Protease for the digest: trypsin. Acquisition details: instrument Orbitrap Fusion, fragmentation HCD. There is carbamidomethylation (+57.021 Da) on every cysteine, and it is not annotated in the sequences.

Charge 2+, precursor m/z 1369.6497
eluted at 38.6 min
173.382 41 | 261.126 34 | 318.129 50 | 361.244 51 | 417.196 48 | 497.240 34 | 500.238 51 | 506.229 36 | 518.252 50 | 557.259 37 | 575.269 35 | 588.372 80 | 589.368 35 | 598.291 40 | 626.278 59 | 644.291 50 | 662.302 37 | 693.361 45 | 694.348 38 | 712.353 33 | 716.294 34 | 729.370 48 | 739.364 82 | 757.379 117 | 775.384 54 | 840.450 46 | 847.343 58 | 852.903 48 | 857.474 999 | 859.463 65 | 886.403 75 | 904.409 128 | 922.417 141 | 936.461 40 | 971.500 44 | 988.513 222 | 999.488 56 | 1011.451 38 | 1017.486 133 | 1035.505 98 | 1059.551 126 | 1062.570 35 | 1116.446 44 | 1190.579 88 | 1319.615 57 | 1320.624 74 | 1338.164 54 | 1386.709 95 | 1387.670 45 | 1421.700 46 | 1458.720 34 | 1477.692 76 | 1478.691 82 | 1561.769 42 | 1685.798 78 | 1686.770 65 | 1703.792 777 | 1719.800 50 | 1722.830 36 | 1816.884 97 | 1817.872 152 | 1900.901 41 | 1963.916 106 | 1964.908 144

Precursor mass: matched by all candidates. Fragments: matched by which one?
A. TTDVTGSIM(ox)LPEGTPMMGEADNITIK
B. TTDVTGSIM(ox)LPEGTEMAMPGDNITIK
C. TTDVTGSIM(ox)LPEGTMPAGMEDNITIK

The peptide is TTDVTGSIM(ox)LPEGTEMAMPGDNITIK (B). Matched b and y fragment ions: 16 for A, 20 for B and 16 for C.

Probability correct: 0.99
Annotated peaks:
* 261.13 = IM(ox) internal
* 318.13 = b3
* 361.24 = y3
* 417.20 = b4
* 500.24 = b5-H2O
* 518.25 = b5
* 557.26 = b6-H2O
* 575.27 = b6
* 588.37 = y5
* 644.29 = b7-H2O
* 662.30 = b7
* 739.36 = y14^2
* 757.38 = b8-H2O
* 775.38 = b8
* 840.45 = y8-NH3
* 857.47 = y8
* 904.41 = b9-H2O
* 922.42 = b9
* 971.50 = y9-NH3
* 988.51 = y9
* 1017.49 = b10-H2O
* 1035.51 = b10
* 1059.55 = y10
* 1190.58 = y11
* 1319.62 = y12
* 1320.62 = y12 M+1
* 1477.69 = y14
* 1478.69 = y14 M+1
* 1685.80 = y16-H2O
* 1686.77 = y16-NH3
* 1703.79 = y16
* 1816.88 = y17
* 1963.92 = y18
* 1964.91 = y18 M+1